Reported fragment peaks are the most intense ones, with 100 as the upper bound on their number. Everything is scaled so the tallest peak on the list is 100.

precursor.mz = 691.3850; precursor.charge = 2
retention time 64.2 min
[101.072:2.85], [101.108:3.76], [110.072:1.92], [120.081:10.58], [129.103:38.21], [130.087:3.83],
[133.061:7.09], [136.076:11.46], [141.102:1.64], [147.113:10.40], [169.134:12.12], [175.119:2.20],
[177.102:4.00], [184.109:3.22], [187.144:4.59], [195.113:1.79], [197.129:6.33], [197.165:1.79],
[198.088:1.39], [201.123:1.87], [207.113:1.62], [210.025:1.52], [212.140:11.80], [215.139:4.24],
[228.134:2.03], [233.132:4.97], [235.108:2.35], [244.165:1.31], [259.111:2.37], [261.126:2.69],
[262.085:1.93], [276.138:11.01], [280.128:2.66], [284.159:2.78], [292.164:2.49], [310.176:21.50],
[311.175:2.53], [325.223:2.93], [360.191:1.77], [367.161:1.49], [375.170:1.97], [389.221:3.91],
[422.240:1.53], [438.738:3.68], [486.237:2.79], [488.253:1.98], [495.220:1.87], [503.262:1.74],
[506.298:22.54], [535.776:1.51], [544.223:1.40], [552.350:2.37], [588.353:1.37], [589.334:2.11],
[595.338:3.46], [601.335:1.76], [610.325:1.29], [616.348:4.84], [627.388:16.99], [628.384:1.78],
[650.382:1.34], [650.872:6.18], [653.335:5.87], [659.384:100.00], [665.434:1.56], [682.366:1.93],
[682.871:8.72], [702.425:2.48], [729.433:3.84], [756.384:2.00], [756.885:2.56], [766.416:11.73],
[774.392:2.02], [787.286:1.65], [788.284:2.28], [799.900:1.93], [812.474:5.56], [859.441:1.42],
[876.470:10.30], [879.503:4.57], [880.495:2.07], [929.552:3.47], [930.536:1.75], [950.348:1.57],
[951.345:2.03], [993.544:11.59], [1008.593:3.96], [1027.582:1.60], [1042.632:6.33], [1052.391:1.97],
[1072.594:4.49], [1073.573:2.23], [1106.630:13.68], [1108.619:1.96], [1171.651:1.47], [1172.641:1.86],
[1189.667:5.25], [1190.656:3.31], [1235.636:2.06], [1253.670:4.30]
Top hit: KM[+15.9949]INILM[+15.9949]PVYK
Probability: 0.99
Elemental formula: C63H108N14O16S2; Calculated mass: 1380.7509 Da; Mass error: +3.3 ppm; Bond coverage: 9 of 10; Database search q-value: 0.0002; Order not fixed by the main ion series: P8-V9
Annotated peaks: 659.384 (precursor-CH4SO++), 129.103 (y1-H2O), 506.298 (y4), 310.176 (y2), 1106.630 (y9), 212.140 (b2-CH4SO), 766.416 (y6), 993.544 (y8), 136.076 (imm. Y), 276.138 (b2), 147.113 (y1), 876.470 (b7), 682.871 (precursor-NH3++), 1042.632 (y9-CH4SO), 653.335 (y5), 812.474 (b7-CH4SO), 1189.667 (y10-CH4SO), 616.348 (b5), 879.503 (y7), 1072.594 (b9), 1253.670 (y10), 1008.593 (b9-CH4SO), 389.221 (b3), 729.433 (b6), 130.087 (y1-NH3), 101.108 (a1), 438.738 (b7++), 929.552 (y8-CH4SO), 325.223 (b3-CH4SO), 486.237 (b4-NH3), 292.164 (y2-H2O), 259.111 (b2-NH3), 552.350 (b5-CH4SO), 589.334 (y5-CH4SO), 488.253 (M[+15.9949]INI internal), 375.170 (M[+15.9949]IN internal), 360.191 (PVY internal), 503.262 (b4), 665.434 (b6-CH4SO), 1171.651 (b10-CH4SO), 859.441 (b7-NH3), 588.353 (a5)

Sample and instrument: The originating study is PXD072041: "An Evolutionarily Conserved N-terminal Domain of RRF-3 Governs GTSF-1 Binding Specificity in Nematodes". Species listed for the study: Caenorhabditis briggsae and Pristionchus pacificus. Experimental condition: material: whole animals (gravid adults); genotype: wild type; treatment: IgG control (rabbit IgG); time: adult; extract: immunoprecipitation. The enzyme used for digestion was trypsin. The peptide ions were fragmented by HCD; the mass spectrometer was Q Exactive Plus.